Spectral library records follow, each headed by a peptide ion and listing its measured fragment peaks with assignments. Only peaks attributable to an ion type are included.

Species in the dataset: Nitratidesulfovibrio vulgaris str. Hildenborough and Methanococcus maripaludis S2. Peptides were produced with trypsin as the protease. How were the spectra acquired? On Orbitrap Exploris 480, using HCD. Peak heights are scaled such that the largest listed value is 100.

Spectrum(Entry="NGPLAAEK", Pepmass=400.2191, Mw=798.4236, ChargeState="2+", masses=[127.087, 129.103, 130.087, 143.082, 144.077, 147.113, 154.061, 155.045, 155.082, 172.072, 183.150, 185.129, 201.087, 211.144, 252.098, 258.145, 268.166, 269.125, 272.125, 276.156, 282.183, 314.688, 339.206, 343.199, 347.194, 353.221, 365.183, 382.207, 385.207, 391.214, 418.231, 435.239, 436.217, 482.260, 513.303, 531.315, 610.359, 628.368, 635.319, 685.389], heights=[8, 23, 15, 2, 19, 25, 3, 2, 9, 15, 7, 1, 1, 6, 20, 9, 3, 5, 2, 10, 6, 58, 2, 9, 33, 6, 5, 2, 3, 16, 100, 2, 3, 7, 2, 68, 2, 55, 2, 29], assignment=["GP-CO internal", "y1-H2O", "y1-NH3", "AA internal", "a2", "y1", "b2-H2O", "b2-NH3", "GP internal", "b2", "PL-CO internal", "LA internal", "AE internal", "PL internal", "b3-NH3", "y2-H2O", "GPL internal", "b3", "AAE internal", "y2", "PLA internal", "y6^2", "GPLA internal", "y7^2", "y3", "PLAA internal", "b4-NH3", "b4", "LAAE internal", "p-H2O^2", "y4", "b5-H2O", "b5-NH3", "PLAAE internal", "y5-H2O", "y5", "y6-H2O", "y6", "b7-H2O", "y7"])
Certainty: secure

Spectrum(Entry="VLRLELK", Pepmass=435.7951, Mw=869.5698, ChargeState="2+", masses=[101.108, 102.055, 129.103, 130.087, 147.113, 185.165, 242.188, 260.198, 306.199, 369.263, 386.261, 482.348, 583.394, 611.390, 641.404, 658.427, 696.480, 724.476, 754.492, 771.512], heights=[2, 3, 42, 27, 37, 7, 4, 29, 4, 6, 3, 3, 18, 100, 4, 11, 17, 42, 5, 12], assignment=["imm(K)", "imm(E)", "y1-H2O", "y1-NH3", "y1", "a2", "y2-H2O", "y2", "b5^2", "b3", "y6^2", "b4", "a5", "b5", "y5-NH3", "y5", "a6", "b6", "y6-NH3", "y6"])
Certainty: secure

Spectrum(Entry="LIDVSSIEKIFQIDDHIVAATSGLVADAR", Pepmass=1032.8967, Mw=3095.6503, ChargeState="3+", masses=[110.071, 120.081, 175.119, 187.109, 199.181, 227.176, 246.156, 253.093, 342.203, 366.178, 413.278, 432.220, 441.273, 528.301, 531.288, 597.326, 615.337, 690.885, 701.397, 710.413, 748.400, 788.427, 857.461, 889.475, 918.477, 926.488, 927.487, 957.509, 960.513, 975.525, 984.029, 985.548, 995.200, 1000.018, 1026.893, 1027.222, 1056.563, 1069.088, 1098.646, 1104.607, 1120.610, 1130.618, 1176.122, 1185.136, 1241.674, 1243.703, 1276.667, 1319.692, 1328.708, 1373.761, 1378.255, 1380.763, 1426.270, 1426.764, 1435.756, 1495.782, 1601.888, 1610.827, 1716.909], heights=[24, 5, 6, 6, 27, 14, 54, 4, 44, 4, 12, 8, 9, 6, 6, 9, 7, 11, 18, 6, 5, 23, 8, 33, 6, 5, 65, 13, 43, 4, 43, 6, 4, 18, 11, 23, 16, 19, 15, 11, 18, 100, 4, 19, 11, 23, 4, 5, 33, 5, 4, 6, 6, 13, 14, 4, 5, 5, 12], assignment=["imm(H)", "imm(F)", "y1", "VS internal", "a2", "b2", "y2", "DH internal", "b3", "DHI internal", "a4", "y4", "b4", "b5", "y5", "b6-H2O", "b6", "y14^2", "y7", "b7-H2O", "y15^2", "y8", "b8", "y9", "b16-H2O^2", "y18^2", "b16^2", "y27^3", "y10", "b17-NH3^2", "b17^2", "b9", "y28^3", "y19^2", "p-H2O^3", "p-NH3^3", "y20^2", "b19^2", "b10", "b20^2", "y21^2", "y12", "y22-H2O^2", "y22^2", "y23^2", "y13", "y24-NH3^2", "y25-H2O^2", "y25^2", "b12", "y26^2", "y14", "b27^2", "y27-H2O^2", "y27^2", "y15", "b14", "y16", "b15"])
Certainty: secure